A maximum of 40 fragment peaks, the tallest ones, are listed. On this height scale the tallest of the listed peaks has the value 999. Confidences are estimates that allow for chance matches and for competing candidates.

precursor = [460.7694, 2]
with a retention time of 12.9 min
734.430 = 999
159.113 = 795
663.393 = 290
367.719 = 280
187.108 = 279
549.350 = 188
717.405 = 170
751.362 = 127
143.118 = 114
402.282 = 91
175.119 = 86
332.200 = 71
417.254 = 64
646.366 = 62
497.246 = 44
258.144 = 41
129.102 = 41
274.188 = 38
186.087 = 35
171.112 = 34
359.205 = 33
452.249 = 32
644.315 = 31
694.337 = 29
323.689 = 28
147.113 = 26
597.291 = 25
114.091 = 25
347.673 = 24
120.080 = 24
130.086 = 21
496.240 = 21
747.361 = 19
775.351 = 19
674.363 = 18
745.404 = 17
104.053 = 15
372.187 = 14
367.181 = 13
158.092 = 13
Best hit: SVANFKVR
Estimated confidence: high
Lower-ranked matches: none close
Modifications: none; Elemental formula: C41H69N13O11; Theoretical neutral mass: 919.5240 Da; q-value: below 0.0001
Ion assignments:
120.080  Imm-F
158.092  y1-NH3
159.113  a2
175.119  y1
186.087  int. AN
187.108  b2
258.144  b3
274.188  y2
323.689  y5-NH3 2+
332.200  y5 2+
359.205  y6-NH3 2+
367.719  y6 2+
372.187  b4
402.282  y3
417.254  y7 2+
549.350  y4
646.366  y5-NH3
663.393  y5
717.405  y6-NH3
734.430  y6
Another precursor seems to contribute: GIGPTYADK (2+, m/z 461.24): y1 147.113, b2 171.112, y4 496.240, y5 597.291, y6 694.337, y7 751.362

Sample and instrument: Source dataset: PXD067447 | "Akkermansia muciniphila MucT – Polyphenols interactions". This one is from Akkermansia muciniphila ATCC BAA-835. Sample details: strain: MucT (ATCC BAA-835); material: cells; medium: basal medium; treatment: vehicle control; time: 21 h. Digestion of the proteins employed trypsin. Instrument = Orbitrap Exploris 480; fragmentation = HCD.